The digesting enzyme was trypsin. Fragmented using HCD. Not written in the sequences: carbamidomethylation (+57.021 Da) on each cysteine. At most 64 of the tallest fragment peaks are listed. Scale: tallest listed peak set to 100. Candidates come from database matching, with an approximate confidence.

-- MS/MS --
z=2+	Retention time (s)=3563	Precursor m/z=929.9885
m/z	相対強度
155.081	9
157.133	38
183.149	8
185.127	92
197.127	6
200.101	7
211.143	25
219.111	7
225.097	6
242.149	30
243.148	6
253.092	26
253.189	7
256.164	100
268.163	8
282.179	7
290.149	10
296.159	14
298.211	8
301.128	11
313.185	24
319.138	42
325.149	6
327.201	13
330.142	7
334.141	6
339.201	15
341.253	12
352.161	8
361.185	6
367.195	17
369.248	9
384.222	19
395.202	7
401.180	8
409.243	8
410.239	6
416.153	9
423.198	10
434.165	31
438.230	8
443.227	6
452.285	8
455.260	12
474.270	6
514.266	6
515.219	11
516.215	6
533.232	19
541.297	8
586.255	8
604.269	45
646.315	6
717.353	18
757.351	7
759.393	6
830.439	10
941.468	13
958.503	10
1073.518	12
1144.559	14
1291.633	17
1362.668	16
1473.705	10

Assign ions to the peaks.
319.138 [y_2], 434.165 [y_3], 533.232 [y_4], 604.269 [y_5], 717.353 [y_6], 830.439 [y_7], 958.503 [y_8], 1073.518 [y_9], 1144.559 [y_10], 1291.633 [y_11], 646.315 [y_11 2+], 1362.668 [y_12], 185.127 [b_2], 256.164 [b_3], 369.248 [b_4], 301.128 [y_2-H2O], 416.153 [y_3-H2O], 515.219 [y_4-H2O], 586.255 [y_5-H2O], 941.468 [y_8-NH3], 1473.705 [y_13-NH3], 157.133 [a_2], 341.253 [a_4], 200.101 [int(QA)], 219.111 [int(AF)], 225.097 [int(DH-CO)], 242.149 [int(LQ)], 253.092 [int(DH)], 290.149 [int(AFA)], 298.211 [int(LIA)], 313.185 [int(ALQ)], 334.141 [int(FAD)], 352.161 [int(VDH)], 384.222 [int(AALQ)], 423.198 [int(AVDH)]

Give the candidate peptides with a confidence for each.
IAALQAFADQLIAVDHY (secure)

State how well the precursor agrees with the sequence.
m/z calculated: 929.9885. Resulting error: 0.0 ppm.

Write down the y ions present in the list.
y2, y3, y4, y5, y6, y7, y8, y9, y10, y11 and y12.

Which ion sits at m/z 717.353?
What appears at m/z 717.353 is y_6, namely the last 6 residues (IAVDHY), charge 1+.

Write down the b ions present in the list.
b2, b3 and b4.